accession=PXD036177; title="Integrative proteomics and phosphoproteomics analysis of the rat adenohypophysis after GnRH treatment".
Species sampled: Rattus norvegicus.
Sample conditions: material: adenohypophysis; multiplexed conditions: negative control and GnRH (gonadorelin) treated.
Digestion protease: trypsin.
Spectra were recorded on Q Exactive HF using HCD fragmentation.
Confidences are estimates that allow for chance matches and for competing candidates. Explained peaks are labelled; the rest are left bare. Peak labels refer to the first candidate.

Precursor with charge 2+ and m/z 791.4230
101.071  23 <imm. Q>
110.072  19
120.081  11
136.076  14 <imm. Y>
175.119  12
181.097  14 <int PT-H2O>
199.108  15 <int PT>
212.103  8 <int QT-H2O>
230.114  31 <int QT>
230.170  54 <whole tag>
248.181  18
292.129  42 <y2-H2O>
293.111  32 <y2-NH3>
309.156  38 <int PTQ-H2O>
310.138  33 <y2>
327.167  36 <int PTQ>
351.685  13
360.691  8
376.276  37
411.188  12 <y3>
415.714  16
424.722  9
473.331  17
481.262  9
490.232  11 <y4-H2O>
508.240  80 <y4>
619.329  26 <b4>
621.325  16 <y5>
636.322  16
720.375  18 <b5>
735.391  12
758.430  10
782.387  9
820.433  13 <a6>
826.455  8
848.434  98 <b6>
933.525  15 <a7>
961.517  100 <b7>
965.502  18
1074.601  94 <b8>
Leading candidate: [TMT6plex]-SSSQTQILPTQY
Probability correct: 99%
Other candidates: none
Error: +4.1 ppm
Intensity explained: 77%
Bonds covered: 7 of 11
Protein match: Golgin B1 (Golgb1, G3V6A8)
Location: 2962-2973
Precursor neutral mass: 1580.831 Da
Cleavage: one end was not made by the enzyme